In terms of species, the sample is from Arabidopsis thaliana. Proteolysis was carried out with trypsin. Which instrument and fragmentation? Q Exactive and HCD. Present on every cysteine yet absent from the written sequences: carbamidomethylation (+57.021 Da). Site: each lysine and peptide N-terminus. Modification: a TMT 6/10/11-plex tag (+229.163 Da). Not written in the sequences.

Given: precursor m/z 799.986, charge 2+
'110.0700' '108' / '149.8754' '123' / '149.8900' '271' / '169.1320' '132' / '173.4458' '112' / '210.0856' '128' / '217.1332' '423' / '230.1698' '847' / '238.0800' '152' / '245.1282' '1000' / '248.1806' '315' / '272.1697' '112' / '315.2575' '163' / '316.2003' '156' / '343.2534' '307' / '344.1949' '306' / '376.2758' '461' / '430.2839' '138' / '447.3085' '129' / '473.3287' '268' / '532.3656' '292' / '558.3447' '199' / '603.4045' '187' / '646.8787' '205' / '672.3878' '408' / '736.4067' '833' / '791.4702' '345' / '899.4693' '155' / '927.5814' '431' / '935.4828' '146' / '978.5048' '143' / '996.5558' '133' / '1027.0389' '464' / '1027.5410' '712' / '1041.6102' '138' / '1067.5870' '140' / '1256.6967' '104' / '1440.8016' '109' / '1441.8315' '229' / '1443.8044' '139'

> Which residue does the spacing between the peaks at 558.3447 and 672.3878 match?
Measured gap 114.0431 versus residue mass 114.0429: a match to asparagine (N).

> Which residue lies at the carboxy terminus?
K = lysine.

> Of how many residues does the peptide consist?
11 residues long.

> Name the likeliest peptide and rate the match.
#1 LSQNPNLAGVK: 0.99

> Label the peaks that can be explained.
230.1698: intact tag, 315.2575: a1, 343.2534: b1, 376.2758: y1, 430.2839: b2, 532.3656: y3, 558.3447: b3, 603.4045: y4, 672.3878: b4, 791.4702: precursor-NH3++, 927.5814: y7, 996.5558: b7, 1041.6102: y8, 1067.5870: b8, 1256.6967: y10

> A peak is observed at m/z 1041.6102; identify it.
Identity of m/z 1041.6102: y8 - the last 8 residues (NPNLAGVK), charge 1+.

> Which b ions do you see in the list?
b1, b2, b3, b4, b7 and b8.

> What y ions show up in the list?
y1, y3, y4, y7, y8 and y10.

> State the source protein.
4-hydroxy-tetrahydrodipicolinate synthase 2, chloroplastic (DHDPS2, Q9FVC8), residues 212 to 222 (not unique: other genes encoding it, 2).